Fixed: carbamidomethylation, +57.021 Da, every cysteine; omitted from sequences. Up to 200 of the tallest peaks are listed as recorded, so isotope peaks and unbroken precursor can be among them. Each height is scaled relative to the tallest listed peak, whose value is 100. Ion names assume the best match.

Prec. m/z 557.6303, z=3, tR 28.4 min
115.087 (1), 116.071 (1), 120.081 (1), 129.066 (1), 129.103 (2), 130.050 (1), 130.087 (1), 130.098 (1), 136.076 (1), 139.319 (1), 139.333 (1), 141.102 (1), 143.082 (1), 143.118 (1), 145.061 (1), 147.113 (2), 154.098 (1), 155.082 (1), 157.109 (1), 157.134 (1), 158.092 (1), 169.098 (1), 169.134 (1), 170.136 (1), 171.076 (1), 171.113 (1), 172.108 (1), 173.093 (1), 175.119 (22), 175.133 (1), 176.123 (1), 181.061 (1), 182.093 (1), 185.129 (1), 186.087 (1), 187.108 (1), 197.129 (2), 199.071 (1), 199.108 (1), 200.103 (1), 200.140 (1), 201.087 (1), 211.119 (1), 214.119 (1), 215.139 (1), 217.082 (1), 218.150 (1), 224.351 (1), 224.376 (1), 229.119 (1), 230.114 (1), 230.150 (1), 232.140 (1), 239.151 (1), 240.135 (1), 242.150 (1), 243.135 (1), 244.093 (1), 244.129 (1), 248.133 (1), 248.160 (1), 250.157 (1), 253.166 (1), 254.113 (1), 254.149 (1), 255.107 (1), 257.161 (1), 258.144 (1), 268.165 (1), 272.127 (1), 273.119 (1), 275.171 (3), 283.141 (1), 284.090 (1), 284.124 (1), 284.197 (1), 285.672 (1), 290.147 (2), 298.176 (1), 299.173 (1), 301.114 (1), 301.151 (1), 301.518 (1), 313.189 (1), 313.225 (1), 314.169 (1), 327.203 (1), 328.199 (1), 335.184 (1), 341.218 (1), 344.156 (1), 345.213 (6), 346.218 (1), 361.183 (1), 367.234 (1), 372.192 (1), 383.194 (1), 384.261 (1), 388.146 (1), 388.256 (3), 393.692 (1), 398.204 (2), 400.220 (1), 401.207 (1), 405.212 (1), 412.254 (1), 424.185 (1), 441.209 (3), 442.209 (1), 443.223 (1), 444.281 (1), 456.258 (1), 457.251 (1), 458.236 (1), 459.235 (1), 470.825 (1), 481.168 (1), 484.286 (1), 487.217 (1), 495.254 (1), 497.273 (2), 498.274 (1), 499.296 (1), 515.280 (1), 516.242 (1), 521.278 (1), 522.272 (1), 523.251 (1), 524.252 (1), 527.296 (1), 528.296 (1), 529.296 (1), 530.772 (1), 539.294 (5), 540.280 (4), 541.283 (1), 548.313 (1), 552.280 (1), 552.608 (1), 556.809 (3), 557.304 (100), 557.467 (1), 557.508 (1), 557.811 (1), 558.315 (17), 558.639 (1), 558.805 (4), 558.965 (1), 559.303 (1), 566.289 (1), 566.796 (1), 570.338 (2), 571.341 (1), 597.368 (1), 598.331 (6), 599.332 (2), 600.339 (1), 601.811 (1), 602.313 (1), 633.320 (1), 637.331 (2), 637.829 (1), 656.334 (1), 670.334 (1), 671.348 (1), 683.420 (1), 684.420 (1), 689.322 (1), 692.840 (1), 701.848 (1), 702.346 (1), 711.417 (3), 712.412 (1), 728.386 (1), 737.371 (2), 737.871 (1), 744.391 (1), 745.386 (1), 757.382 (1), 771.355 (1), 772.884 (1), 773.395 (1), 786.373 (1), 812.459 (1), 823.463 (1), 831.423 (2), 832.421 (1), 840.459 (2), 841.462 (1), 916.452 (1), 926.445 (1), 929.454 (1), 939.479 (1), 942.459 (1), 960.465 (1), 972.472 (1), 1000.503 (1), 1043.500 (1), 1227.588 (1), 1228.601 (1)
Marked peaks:
116.071 y2-NH3++
129.103 y1-H2O
130.087 y1-NH3
147.113 y1
211.119 b2-NH3
230.150 y2-H2O
248.160 y2
255.107 int SGQ-H2O
273.119 int SGQ
298.176 int VPT
301.114 int GQD
314.169 int ALE
327.203 y3-H2O
335.184 y6-H2O++
345.213 y3
346.218 y3 13C
388.146 int SGQD
401.207 int ALES
444.281 y4
456.258 b4
499.296 a5
527.296 b5
528.296 b5 13C
529.296 b5 13C2
570.338 a6
571.341 a6 13C
598.331 b6
599.332 b6 13C
600.339 b6 13C2
683.420 a7
684.420 a7 13C
711.417 b7
744.391 y7
812.459 a8
831.423 y8
832.421 y8 13C
840.459 b8
841.462 b8 13C
942.459 y9-H2O
960.465 y9
1227.588 b12
1228.601 b12 13C
Matches:
* ARVEAALESGQDVPTK (confidence 99%)
Chemical formula: C70H119N21O26
Theoretical neutral mass: 1669.8635 Da
Precursor error: +3.3 ppm
Share of listed intensity explained: 15%
Bond coverage: 10 of 15
Protein: DNA-directed RNA polymerase subunit beta (rpoB, A0ABY6IC83)
Location: 56-71
Measured neutral mass: 1669.869 Da
Order not shown by the fragments: A1-E4, G10-D12

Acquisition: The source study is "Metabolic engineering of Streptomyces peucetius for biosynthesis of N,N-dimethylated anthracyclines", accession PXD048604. The specimen is from Streptomyces peucetius subsp. caesius. Proteins were subjected to digestion with trypsin. MS/MS on Q Exactive HF, fragmentation by HCD.